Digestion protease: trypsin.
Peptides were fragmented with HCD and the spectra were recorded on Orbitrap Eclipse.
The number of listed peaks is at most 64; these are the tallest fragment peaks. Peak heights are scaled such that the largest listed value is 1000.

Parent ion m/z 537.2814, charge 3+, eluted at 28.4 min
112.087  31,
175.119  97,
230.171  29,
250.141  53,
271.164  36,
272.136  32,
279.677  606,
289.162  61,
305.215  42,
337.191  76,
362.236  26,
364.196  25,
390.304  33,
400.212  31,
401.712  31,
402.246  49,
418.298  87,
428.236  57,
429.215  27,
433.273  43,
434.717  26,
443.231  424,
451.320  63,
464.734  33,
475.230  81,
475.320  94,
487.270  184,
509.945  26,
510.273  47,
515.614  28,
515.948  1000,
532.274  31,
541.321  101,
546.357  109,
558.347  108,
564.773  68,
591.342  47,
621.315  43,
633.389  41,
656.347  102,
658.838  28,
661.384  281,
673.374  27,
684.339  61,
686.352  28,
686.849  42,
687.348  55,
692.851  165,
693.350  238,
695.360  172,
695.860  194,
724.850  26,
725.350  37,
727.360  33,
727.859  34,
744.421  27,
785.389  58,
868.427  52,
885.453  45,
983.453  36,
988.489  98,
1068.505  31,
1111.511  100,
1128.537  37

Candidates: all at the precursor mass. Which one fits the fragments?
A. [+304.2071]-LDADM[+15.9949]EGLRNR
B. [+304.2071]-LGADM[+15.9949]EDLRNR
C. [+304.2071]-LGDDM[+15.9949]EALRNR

The answer is B, [+304.2071]-LGADM[+15.9949]EDLRNR.

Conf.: high
Fragment annotation: 112.087 imm. R-NH3, 175.119 y1, 271.164 y4-NH3++, 272.136 y2-NH3, 279.677 y4++, 289.162 y2, 305.215 tag ion, 337.191 y5++, 390.304 a1, 401.712 y6++, 418.298 b1, 428.236 y3-NH3, 443.231 y7-CH4SO++, 475.230 y7++, 475.320 b2, 515.948 p-CH4SO+++, 541.321 y4-NH3, 546.357 b3, 558.347 y4, 633.389 a4, 656.347 y5-NH3, 661.384 b4, 673.374 y5, 744.421 b5-CH4SO, 785.389 y6-NH3, 885.453 y7-CH4SO, 988.489 b7-CH4SO, 1128.537 y10-CH4SO